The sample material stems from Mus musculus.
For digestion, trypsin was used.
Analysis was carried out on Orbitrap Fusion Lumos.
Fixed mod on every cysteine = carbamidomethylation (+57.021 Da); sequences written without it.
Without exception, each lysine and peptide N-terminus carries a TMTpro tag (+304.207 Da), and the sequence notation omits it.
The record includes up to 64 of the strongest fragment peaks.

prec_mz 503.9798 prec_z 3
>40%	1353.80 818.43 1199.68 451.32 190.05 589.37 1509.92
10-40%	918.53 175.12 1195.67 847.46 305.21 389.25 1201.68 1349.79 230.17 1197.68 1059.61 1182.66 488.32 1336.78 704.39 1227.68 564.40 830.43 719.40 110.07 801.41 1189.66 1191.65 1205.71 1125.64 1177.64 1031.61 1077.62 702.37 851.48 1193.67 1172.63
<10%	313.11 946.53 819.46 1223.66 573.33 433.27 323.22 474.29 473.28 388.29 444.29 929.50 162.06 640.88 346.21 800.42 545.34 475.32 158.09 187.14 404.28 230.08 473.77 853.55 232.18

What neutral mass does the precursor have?
Computed: 1508.918 Da. Method: (m/z − 1.00728) × 3.

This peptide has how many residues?
Number of residues: 7.

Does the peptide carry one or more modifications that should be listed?
No modification to report.

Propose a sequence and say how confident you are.
REEQVIK (probable)

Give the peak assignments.
305.21 intact tag | 451.32 y1 | 473.77 b5++ | 564.40 y2 | 573.33 b2-NH3 | 702.37 b3-NH3 | 719.40 b3 | 819.46 a4 | 830.43 b4-NH3 | 847.46 b4 | 918.53 a5 | 929.50 b5-NH3 | 946.53 b5 | 1031.61 y6-H2O | 1059.61 b6 | 1509.92 precursor

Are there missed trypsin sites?
1 skipped, after R1.

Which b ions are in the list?
b3, b4, b5 and b6.

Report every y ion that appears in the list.
y1 and y2.

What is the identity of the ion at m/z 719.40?
The peak at m/z 719.40 is the ion b3, which here means the first 3 residues (REE), charge 1+.